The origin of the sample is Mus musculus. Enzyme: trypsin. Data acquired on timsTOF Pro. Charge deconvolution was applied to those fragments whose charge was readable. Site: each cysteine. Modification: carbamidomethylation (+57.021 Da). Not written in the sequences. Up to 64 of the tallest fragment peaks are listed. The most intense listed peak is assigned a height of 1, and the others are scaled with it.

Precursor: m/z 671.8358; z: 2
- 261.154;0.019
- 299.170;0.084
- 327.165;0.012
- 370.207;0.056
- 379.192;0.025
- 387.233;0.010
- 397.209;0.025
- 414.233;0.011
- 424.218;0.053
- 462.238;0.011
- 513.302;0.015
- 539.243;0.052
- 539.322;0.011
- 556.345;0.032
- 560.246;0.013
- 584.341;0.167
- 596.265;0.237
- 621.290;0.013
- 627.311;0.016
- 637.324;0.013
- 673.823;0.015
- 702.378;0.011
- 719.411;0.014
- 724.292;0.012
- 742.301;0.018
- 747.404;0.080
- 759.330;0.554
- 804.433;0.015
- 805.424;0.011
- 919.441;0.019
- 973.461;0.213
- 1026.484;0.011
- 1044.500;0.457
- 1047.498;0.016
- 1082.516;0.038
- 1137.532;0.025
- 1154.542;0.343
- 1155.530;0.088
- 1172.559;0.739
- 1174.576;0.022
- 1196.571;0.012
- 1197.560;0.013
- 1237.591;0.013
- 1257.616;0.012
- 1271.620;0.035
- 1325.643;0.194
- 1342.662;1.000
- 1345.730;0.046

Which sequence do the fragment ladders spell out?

Since the precursor at m/z 671.8358 has charge 2+, its neutral mass is 1341.657 Da.

The y ladder begins at 19.018 (water plus a proton) and is read from the C-terminus:
y2 261.154: +242.136 = perhaps E + L/I, or K + N (order unknown)
y3 424.218: +163.064 = Y
y4 539.243: +115.025 = D
y5 596.265: +57.022 = G
y6 759.330: +163.065 = Y
y 973.461: +214.131 = perhaps L/I + T (order unknown)
y 1044.500: +71.039 = A
y 1172.559: +128.059 = Q
y 1271.620: +99.061 = V
Remaining mass between the last y ion and MH+: 71.04 = A

b series, reading in from the N-terminus, initial value a proton (1.007):
b 299.170: +298.163 = a gap (residues unknown)
b 370.207: +71.037 = A
b 584.341: +214.134 = perhaps L/I + T (order unknown)
b 747.404: +163.063 = Y
b 804.433: +57.029 = G
b 919.441: +115.008 = D
b 1082.516: +163.075 = Y
b 1196.571: +114.055 = N
(MH+ - H2O) less the final b ion: 128.08 = K

Sequence with mass gaps: AVQA<214.134>YGDYNK.

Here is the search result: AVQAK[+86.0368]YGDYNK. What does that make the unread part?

Gap 214.134 -> K[+86.0368] (214.132)
Its calculated mass is 1341.656 Da, and the precursor gives 1341.657.

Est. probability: 90%
Fragment annotation:
m/z 261.154: y_2+
m/z 299.170: b_3+
m/z 370.207: b_4+
m/z 414.233: internal QAK[+86.0368]
m/z 424.218: y_3+
m/z 513.302: internal VQAK[+86.0368]
m/z 539.243: y_4+
m/z 556.345: a_5+
m/z 584.341: b_5+
m/z 596.265: y_5+
m/z 627.311: y_10-H2O++
m/z 719.411: a_6+
m/z 742.301: y_6-NH3+
m/z 747.404: b_6+
m/z 759.330: y_6+
m/z 804.433: b_7+
m/z 919.441: b_8+
m/z 973.461: y_7+
m/z 1026.484: y_8-H2O+
m/z 1044.500: y_8+
m/z 1082.516: b_9+
m/z 1154.542: y_9-H2O+
m/z 1155.530: y_9-NH3+
m/z 1172.559: y_9+
m/z 1196.571: b_10+
m/z 1271.620: y_10+
m/z 1342.662: precursor+